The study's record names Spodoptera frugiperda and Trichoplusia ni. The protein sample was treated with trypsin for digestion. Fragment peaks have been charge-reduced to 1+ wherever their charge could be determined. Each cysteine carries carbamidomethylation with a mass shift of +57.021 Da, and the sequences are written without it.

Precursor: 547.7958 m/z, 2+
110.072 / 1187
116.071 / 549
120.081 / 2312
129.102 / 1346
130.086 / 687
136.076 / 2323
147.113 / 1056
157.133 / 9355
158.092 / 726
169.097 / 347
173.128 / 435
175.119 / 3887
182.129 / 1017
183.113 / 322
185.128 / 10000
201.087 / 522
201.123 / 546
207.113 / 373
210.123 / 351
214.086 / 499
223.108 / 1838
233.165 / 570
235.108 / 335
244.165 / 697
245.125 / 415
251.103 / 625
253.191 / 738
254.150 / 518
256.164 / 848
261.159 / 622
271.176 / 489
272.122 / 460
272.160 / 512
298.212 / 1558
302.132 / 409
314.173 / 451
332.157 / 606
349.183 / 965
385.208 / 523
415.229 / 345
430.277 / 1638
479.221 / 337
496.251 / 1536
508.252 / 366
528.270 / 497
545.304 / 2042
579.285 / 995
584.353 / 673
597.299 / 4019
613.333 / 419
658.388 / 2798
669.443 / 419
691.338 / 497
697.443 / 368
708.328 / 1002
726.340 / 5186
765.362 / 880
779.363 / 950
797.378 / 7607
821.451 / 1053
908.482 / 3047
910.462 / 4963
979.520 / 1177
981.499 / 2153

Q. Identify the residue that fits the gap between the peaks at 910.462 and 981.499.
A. Measured gap 71.037 versus residue mass 71.037: a match to alanine (A).

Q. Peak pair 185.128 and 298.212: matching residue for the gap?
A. A difference of 113.084 is observed; it matches leucine or isoleucine (L/I), residue mass 113.084.

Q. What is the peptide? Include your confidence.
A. LALAETFSSR (0.99)

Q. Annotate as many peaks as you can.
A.
120.081 → imm(F)
157.133 → a2
158.092 → y1-NH3
175.119 → y1
185.128 → b2
201.087 → int. AE
207.113 → int. FS-CO
235.108 → int. FS
245.125 → y2-NH3
256.164 → int. ALA
298.212 → b3
302.132 → int. AET
314.173 → int. LAE
332.157 → y3-NH3
349.183 → y3
385.208 → int. ALAE
479.221 → y4-NH3
496.251 → y4
579.285 → y5-H2O
597.299 → y5
708.328 → y6-H2O
726.340 → y6
779.363 → y7-H2O
797.378 → y7
910.462 → y8
981.499 → y9

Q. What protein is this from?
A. DNA repair protein RAD50 (LOC118268905, A0A9R0E989, Spodoptera frugiperda), residues 1214 to 1223; number of other genes with the same peptide: 2.

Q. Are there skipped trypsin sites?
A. No missed cleavages.

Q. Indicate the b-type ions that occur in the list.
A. b2 and b3.